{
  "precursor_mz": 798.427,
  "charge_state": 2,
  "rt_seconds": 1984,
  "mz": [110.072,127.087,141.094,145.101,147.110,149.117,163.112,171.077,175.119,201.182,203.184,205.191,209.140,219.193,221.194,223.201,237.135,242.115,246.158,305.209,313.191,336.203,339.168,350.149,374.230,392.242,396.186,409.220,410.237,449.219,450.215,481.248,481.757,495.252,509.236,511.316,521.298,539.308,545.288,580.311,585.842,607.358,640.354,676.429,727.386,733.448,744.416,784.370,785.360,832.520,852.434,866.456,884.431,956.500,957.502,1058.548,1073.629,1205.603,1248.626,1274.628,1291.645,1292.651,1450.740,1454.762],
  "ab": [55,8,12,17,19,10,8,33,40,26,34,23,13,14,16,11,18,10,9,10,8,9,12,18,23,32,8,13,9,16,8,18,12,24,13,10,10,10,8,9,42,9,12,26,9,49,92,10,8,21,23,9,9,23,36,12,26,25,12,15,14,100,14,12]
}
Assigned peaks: y1 at 175.119, y2 at 246.158, y3 at 409.220, y5 at 607.358, y6 at 744.416, y8 at 956.500, b1 at 392.242, b2 at 539.308, b3 at 640.354, b5 at 852.434, b6^2 at 495.252, y6-NH3 at 727.386, b2-H2O at 521.298, a2 at 511.316, int. HVV at 336.203, int. PDH at 350.149, H immonium at 110.072
Best match: [iTRAQ8plex]-SFTPDHVVYAR
Chance of being right: 99%
Close rivals: none found
Modifications: an iTRAQ 8-plex tag on the N-terminus; Monoisotopic mass: 1594.8410 Da; Intensity explained: 31%; Backbone bonds with an ion: 8 of 10; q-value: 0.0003; Residues whose order the peaks leave open: P4-D5

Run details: Taxonomy: Capra hircus. Sample details: strain: Anhui white goat; material: ovary; itraq mix: prepubertal and pubertal ovaries. Protein digestion was performed with trypsin. MS instrument: Q Exactive HF.